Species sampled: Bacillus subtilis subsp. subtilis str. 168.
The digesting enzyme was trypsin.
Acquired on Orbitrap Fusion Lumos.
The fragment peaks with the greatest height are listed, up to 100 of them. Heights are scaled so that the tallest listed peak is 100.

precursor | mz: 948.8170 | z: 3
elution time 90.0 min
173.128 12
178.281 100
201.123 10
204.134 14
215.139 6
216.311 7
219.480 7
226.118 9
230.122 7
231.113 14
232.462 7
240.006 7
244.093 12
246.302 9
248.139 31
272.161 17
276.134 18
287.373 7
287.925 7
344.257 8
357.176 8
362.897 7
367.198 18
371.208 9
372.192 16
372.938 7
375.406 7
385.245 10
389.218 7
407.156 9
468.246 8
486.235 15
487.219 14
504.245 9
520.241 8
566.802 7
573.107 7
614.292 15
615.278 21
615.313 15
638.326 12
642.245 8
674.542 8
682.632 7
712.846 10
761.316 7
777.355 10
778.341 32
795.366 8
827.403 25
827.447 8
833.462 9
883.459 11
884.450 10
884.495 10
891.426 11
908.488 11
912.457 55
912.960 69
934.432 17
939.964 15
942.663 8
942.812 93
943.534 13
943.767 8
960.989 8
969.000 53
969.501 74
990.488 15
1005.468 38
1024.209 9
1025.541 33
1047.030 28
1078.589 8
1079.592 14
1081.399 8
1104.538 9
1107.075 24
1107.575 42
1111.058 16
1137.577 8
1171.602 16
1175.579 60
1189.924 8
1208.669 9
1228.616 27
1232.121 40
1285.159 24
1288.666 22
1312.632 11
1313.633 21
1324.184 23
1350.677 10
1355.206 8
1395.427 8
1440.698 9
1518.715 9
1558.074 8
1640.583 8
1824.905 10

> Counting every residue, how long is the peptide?
25 residues.

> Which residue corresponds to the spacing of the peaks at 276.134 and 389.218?
gap=113.084; residue=leucine or isoleucine (L/I); residue mass=113.084

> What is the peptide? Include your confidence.
QFIDQYIIGLNVQHAVAGFDFTYGK [almost certain, 99%]

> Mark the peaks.
y2 (204.134), int DQ (244.093), a2 (248.139), b2 (276.134), int IDQ (357.176), y3 (367.198), b3-H2O (371.208), b3-NH3 (372.192), b3 (389.218), int DQY (407.156), y4 (468.246), b4-H2O (486.235), b4-NH3 (487.219), b4 (504.245), int IDQY (520.241), b5-H2O (614.292), b5-NH3 (615.278), y5 (615.313), b6-H2O (777.355), b6-NH3 (778.341), b6 (795.366), y15²⁺ (827.403), b7-NH3 (891.426), y17²⁺ (912.457), y17²⁺ iso1 (912.960), y8 (934.432), precursor-H2O³⁺ (942.812), y18²⁺ (969.000), y18²⁺ iso1 (969.501), y9 (1005.468), y19²⁺ (1025.541), y10 (1104.538), y20²⁺ (1107.075), y20²⁺ iso1 (1107.575), y11 (1175.579), y22²⁺ (1228.616), y23²⁺ (1285.159), b11-NH3 (1288.666), y12 (1312.632), y13 (1440.698)

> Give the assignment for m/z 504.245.
The peak at m/z 504.245 is the ion b4, which here means the first 4 residues (QFID), charge 1+.

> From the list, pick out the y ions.
y2, y3, y4, y5, y8, y9, y10, y11, y12, y13, y15, y17, y18, y19, y20, y22 and y23.

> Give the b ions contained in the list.
b2, b3, b4 and b6.